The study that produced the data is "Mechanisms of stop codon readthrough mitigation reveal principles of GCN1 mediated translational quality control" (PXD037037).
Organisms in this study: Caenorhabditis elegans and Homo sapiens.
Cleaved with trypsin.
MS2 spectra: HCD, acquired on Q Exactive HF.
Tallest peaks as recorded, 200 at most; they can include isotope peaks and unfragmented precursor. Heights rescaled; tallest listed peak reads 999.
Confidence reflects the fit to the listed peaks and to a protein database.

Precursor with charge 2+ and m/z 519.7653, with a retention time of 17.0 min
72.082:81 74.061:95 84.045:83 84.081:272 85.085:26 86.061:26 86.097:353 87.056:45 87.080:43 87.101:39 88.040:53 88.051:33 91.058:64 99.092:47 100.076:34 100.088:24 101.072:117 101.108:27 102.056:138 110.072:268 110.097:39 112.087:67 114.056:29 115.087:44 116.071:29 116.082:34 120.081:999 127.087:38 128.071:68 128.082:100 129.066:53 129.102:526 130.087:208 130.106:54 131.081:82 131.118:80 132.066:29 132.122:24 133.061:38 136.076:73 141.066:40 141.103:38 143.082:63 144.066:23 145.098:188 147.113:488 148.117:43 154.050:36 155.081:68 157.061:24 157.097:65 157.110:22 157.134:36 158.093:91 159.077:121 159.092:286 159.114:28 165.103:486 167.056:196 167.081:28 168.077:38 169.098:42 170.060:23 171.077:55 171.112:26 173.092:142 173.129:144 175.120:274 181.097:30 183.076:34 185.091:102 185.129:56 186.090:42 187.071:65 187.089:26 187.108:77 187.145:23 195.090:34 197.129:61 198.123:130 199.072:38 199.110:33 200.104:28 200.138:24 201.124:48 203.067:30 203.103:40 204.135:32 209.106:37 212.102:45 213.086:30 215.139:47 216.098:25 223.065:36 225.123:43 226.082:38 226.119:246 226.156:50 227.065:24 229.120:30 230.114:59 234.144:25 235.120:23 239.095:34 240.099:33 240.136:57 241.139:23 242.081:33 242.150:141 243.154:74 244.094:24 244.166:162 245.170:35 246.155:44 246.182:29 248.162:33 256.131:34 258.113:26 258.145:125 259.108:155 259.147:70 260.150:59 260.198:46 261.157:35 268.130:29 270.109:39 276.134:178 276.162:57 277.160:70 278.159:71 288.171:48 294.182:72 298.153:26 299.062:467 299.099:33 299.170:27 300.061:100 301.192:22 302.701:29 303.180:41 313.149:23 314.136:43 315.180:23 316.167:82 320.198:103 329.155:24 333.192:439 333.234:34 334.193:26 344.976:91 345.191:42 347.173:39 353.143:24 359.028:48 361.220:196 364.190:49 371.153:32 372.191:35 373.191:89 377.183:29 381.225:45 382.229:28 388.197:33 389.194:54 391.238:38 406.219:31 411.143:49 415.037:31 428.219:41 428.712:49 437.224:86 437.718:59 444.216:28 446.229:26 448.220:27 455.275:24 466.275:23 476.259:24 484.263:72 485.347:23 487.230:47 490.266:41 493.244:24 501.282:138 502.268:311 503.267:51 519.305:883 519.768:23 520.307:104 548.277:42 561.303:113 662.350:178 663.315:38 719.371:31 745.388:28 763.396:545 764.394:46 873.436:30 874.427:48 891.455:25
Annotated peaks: y1 +R (175.120) | y2 +K[+58.0055] (361.220) | y3 +E (490.266) | y4 +A (561.303) | y5 +T (662.350) | y6 +T (763.396) | y7 +Q (891.455) | y7++ (446.229) | b2 +FQ (276.134) | b3 +T (377.183) | y1-H2O (157.110) | y1-NH3 (158.093) | y6-H2O (745.388) | y6-H2O++ (373.191) | y7-H2O (873.436) | y7-NH3 (874.427) | y7-H2O++ (437.224) | y7-NH3++ (437.718) | b2-NH3 (259.108) | p++ (519.768) | Imm-T (74.061) | Imm-E-H2O (84.045) | Imm-Q (101.072) | Imm-E (102.056) | Imm-R-NH3 (112.087) | Imm-F (120.081) | y6 13C (764.394)
Suggested sequence: FQTTAEK[+58.0055]R - moderate, 75%
Measured neutral mass: 1037.516 Da